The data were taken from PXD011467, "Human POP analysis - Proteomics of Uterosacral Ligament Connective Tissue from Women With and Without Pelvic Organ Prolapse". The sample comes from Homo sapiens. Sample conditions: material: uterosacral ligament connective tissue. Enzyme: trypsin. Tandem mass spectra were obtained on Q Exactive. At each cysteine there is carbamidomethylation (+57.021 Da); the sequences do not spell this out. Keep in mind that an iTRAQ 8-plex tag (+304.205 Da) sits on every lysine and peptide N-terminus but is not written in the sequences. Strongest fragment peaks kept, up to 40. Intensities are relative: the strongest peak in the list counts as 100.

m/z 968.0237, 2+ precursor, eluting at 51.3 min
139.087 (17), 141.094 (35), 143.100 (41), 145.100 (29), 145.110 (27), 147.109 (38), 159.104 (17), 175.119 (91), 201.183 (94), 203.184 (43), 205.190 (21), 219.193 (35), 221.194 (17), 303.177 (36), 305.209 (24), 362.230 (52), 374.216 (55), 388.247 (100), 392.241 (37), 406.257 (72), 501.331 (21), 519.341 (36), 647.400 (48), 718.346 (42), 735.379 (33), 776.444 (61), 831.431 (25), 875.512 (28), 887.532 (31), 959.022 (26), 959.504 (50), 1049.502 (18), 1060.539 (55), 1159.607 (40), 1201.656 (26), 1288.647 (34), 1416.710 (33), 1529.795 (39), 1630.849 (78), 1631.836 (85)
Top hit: TLQEVTQLSQEAQR (99%)
Modified residues: only the fixed ones | Chemical formula: C74[13C]7H139N24[15N]O29 | Monoisotopic mass: 1934.0376 Da | Precursor mass error: -2.4 ppm | Share of listed intensity explained: 44% | Backbone bonds with an ion: 10 of 13 | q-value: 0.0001 | Species: Homo sapiens | Observed mass: 1934.033 Da | Stretches of unproven order: T6-Q7, S9-E11
Identified fragments: 175.12 is y1; 303.18 is y2; 374.22 is y3; 406.26 is b1; 501.33 is b2-H2O; 519.34 is b2; 647.40 is b3; 718.35 is y6; 776.44 is b4; 831.43 is y7; 875.51 is b5; 959.02 is parent-H2O²⁺; 1060.54 is y9; 1159.61 is y10; 1288.65 is y11; 1416.71 is y12; 1529.80 is y13